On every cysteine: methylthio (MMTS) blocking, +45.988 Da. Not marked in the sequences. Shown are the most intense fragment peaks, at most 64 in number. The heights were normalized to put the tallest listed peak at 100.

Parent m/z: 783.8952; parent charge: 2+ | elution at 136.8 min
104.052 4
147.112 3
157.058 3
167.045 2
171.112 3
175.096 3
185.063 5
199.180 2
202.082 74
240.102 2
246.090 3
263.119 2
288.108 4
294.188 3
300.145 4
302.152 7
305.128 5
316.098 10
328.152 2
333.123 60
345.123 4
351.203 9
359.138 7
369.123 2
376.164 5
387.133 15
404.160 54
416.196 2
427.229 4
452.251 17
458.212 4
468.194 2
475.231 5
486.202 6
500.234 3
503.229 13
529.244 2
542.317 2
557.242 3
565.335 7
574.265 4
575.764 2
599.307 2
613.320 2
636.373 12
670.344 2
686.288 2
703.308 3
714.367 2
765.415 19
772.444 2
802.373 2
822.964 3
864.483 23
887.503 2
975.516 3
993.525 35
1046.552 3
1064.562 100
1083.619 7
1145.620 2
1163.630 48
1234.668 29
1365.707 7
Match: SNMAVAEVEALTGFK
Posterior probability: 99%
Next best: none
Calculated monoisotopic mass: 1565.7759 Da; Precursor mass error: -0.1 ppm; Intensity explained: 88%; Bonds covered: 12 of 14; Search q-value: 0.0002; Species: Heligmosomoides polygyrus; Neutral mass: 1565.776 Da; Order not shown by the fragments: S1-N2, G13-F14
Peaks accounted for:
104.052 4 Imm-M
147.112 3 y1
157.058 3 unknown
167.045 2 unknown
171.112 3 internal-AV
175.096 3 unknown
185.063 5 unknown
199.180 2 unknown
202.082 74 b2
240.102 2 unknown
246.090 3 internal-NM
263.119 2 unknown
288.108 4 unknown
294.188 3 unknown
300.145 4 unknown
302.152 7 internal-MAV
305.128 5 a3
316.098 10 b3-NH3
328.152 2 unknown
333.123 60 b3
345.123 4 unknown
351.203 9 y3
359.138 7 unknown
369.123 2 unknown
376.164 5 a4
387.133 15 b4-NH3
404.160 54 b4
416.196 2 internal-NMAV
427.229 4 unknown
452.251 17 y4
458.212 4 unknown
468.194 2 unknown
475.231 5 a5
486.202 6 b5-NH3
500.234 3 unknown
503.229 13 b5
529.244 2 unknown
542.317 2 unknown
557.242 3 b6-NH3
565.335 7 y5
574.265 4 b6
575.764 2 unknown
599.307 2 unknown
613.320 2 unknown
636.373 12 y6
670.344 2 unknown
686.288 2 b7-NH3
703.308 3 b7
714.367 2 unknown
765.415 19 y7
772.444 2 unknown
802.373 2 b8
822.964 3 unknown
864.483 23 y8
887.503 2 unknown
975.516 3 y9-H2O
993.525 35 y9
1046.552 3 y10-H2O
1064.562 100 y10
1083.619 7 unknown
1145.620 2 y11-H2O
1163.630 48 y11
1234.668 29 y12
1365.707 7 y13

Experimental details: Biological source: Heligmosomoides polygyrus bakeri. Experimental condition: material: excretory-secretory products; time: L4 stage (6 days post infection). Protease: trypsin. For these measurements the instrument was LTQ Orbitrap Elite.